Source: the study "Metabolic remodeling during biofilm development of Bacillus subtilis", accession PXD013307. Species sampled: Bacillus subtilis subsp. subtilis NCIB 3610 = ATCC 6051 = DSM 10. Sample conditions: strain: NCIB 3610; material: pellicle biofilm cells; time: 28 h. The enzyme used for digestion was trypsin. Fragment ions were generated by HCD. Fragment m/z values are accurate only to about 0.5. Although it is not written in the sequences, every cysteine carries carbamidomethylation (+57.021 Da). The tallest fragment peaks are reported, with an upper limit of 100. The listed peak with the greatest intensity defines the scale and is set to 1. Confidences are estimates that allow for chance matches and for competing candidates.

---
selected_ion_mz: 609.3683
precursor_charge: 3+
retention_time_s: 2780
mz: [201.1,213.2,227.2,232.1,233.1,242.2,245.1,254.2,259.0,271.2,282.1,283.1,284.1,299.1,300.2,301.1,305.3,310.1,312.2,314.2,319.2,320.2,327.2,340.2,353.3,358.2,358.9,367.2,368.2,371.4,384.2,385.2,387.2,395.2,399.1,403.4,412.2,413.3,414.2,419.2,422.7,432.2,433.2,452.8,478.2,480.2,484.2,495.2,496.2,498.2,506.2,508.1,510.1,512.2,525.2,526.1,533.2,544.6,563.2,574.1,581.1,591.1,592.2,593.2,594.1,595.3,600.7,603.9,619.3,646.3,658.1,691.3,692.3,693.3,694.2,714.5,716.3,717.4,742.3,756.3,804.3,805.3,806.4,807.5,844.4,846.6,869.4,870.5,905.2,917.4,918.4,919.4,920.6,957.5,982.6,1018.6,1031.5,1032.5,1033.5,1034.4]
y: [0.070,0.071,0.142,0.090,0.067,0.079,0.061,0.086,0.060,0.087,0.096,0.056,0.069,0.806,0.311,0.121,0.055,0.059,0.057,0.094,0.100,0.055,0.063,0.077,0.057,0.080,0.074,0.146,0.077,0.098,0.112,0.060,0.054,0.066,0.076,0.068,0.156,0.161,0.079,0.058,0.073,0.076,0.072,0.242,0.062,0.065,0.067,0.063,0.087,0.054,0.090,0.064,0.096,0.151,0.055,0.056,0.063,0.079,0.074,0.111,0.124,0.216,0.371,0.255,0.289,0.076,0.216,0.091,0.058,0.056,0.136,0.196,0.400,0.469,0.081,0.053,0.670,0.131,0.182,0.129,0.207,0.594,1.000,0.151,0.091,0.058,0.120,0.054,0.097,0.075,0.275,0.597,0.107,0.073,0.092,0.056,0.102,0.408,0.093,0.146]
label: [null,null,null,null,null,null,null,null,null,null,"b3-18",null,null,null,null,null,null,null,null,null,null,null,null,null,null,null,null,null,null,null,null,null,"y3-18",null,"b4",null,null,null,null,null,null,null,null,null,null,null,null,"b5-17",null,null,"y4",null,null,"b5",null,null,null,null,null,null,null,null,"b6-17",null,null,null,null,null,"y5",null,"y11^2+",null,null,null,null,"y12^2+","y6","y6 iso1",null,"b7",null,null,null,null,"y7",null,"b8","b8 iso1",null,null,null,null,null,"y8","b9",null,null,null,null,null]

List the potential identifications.
KGNVIPFILKPITTER (near certain, 99%)

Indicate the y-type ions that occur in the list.
y4, y5, y6, y7, y8, y11 and y12.

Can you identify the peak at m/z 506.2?
The peak at m/z 506.2 belongs to y4, i.e. the last 4 residues (TTER), charge 1+.

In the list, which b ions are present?
b4, b5, b7, b8 and b9.

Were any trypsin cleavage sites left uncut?
1 missed, following K1.